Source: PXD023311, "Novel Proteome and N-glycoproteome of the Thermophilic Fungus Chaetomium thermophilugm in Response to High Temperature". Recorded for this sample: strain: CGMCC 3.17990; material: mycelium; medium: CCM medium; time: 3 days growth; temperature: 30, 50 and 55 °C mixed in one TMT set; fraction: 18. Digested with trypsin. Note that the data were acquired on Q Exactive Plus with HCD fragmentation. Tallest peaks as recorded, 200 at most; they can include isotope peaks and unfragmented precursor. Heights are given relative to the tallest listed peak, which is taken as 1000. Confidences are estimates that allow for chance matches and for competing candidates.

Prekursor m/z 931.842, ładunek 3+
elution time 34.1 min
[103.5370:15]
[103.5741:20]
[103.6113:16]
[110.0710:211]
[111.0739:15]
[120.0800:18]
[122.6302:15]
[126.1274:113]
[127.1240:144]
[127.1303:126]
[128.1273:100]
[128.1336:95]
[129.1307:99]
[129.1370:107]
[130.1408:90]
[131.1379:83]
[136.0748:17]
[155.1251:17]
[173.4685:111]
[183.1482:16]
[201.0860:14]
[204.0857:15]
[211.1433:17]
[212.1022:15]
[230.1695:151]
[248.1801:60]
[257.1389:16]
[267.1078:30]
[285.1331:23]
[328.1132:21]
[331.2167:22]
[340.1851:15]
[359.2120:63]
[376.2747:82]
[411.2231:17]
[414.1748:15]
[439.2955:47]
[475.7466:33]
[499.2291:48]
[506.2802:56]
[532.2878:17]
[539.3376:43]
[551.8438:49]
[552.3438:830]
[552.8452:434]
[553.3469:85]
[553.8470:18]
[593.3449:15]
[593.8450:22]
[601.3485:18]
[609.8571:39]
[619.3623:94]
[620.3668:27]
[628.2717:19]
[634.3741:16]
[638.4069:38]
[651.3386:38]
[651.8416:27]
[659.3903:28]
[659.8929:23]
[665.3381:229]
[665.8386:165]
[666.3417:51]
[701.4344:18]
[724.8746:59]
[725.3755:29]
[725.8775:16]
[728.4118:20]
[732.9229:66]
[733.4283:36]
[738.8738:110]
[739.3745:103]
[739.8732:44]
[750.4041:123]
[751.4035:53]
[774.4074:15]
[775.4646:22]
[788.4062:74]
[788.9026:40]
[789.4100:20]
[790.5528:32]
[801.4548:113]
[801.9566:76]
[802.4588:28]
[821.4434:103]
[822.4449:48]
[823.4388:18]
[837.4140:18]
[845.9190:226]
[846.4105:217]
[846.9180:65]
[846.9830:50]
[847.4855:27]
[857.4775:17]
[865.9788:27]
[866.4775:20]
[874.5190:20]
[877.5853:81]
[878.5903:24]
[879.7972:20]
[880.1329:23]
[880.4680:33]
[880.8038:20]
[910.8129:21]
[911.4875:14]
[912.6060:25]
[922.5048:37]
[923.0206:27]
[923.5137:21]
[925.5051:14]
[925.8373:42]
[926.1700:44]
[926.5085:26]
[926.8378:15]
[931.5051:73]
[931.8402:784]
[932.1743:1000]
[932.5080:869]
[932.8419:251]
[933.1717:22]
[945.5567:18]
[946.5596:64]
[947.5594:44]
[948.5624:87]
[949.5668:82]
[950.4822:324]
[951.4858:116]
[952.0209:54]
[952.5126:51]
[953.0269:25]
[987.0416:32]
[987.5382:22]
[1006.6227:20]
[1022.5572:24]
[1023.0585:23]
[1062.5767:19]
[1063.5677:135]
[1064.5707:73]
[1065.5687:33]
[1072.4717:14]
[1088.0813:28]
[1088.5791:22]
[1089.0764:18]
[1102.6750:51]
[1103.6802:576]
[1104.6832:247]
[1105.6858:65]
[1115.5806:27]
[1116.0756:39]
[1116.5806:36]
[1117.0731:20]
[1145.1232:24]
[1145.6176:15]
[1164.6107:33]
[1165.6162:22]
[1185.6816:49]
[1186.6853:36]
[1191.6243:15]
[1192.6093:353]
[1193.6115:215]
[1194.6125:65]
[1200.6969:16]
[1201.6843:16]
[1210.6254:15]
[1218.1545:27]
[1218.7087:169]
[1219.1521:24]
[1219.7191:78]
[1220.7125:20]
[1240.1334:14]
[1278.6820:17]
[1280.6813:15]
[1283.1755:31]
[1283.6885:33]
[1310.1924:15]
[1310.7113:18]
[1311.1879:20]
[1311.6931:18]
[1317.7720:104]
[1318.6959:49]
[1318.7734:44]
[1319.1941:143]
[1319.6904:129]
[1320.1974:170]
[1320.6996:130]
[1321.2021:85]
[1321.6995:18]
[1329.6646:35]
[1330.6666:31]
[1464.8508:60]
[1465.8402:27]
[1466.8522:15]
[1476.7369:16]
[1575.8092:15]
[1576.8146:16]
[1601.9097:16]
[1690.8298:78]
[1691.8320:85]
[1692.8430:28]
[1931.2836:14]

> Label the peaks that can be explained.
immonium H	110.0710
immonium H+i	111.0739
immonium F	120.0800
reporter	126.1274
reporter	127.1240
reporter	127.1303
reporter	128.1273
reporter	128.1336
reporter	129.1307
reporter	129.1370
reporter	130.1408
reporter	131.1379
int. AE	201.0860
tag ion	230.1695
int. HF-CO	257.1389
int. EH	267.1078
int. HF	285.1331
a1	331.2167
b1	359.2120
y1	376.2747
int. EHF	414.1748
y4^2	439.2955
int. HFVD	499.2291
b2	506.2802
y6^2	552.3438
y6^2+i	552.8452
y6^2+2i	553.3469
y6^2+3i	553.8470
b3-H2O	601.3485
y7^2	609.8571
b3	619.3623
b3+i	620.3668
y8^2	659.3903
y8^2+i	659.8929
b9^2	665.3381
b9^2+i	665.8386
b9^2+2i	666.3417
int. PESGK[TMT6plex]	728.4118
y9^2	732.9229
y9^2+i	733.4283
b10^2	738.8738
b10^2+i	739.3745
b10^2+2i	739.8732
b4	750.4041
b4+i	751.4035
b11^2	788.4062
b11^2+i	788.9026
b11^2+2i	789.4100
y3	790.5528
y10^2	801.4548
y10^2+i	801.9566
y10^2+2i	802.4588
b5	821.4434
b5+i	822.4449
b12^2	845.9190
y11^2	865.9788
y11^2+i	866.4775
y4	877.5853
y4+i	878.5903
parent-H2O^3	925.8373
parent-H2O^3+i	926.1700
parent-H2O^3+2i	926.5085
parent-H2O^3+3i	926.8378
parent^3	931.8402
parent^3+i	932.1743
parent^3+2i	932.5080
parent^3+3i	932.8419
b6	950.4822
b6+i	951.4858
y13^2	987.0416
y13^2+i	987.5382
y5	1006.6227
y14^2	1022.5572
y14^2+i	1023.0585
b7	1063.5677
b7+i	1064.5707
b7+2i	1065.5687
y15^2	1088.0813
y15^2+i	1088.5791
y15^2+2i	1089.0764
y6	1103.6802
y6+i	1104.6832
y6+2i	1105.6858
a8	1164.6107
a8+i	1165.6162
b8	1192.6093
b8+i	1193.6115
b8+2i	1194.6125
y7-H2O	1200.6969
y7-NH3	1201.6843
y17^2	1218.1545
y7	1218.7087
y7+i	1219.7191
y7+2i	1220.7125
y8	1317.7720
y8+i	1318.7734
b9	1329.6646
b9+i	1330.6666
y9	1464.8508
b10	1476.7369
b11	1575.8092
b11+i	1576.8146
y10	1601.9097
b12	1690.8298
b12+i	1691.8320
b12+2i	1692.8430

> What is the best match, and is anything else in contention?
[TMT6plex]-EFLMAEIEHFVDPESGK[TMT6plex]K[TMT6plex], very strong, 99%

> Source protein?
glycine--tRNA ligase (CTHT_0023340, G0S4S3, Chaetomium thermophilum), residues 267 to 284.

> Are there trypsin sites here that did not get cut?
1, on the C-terminal side of K17.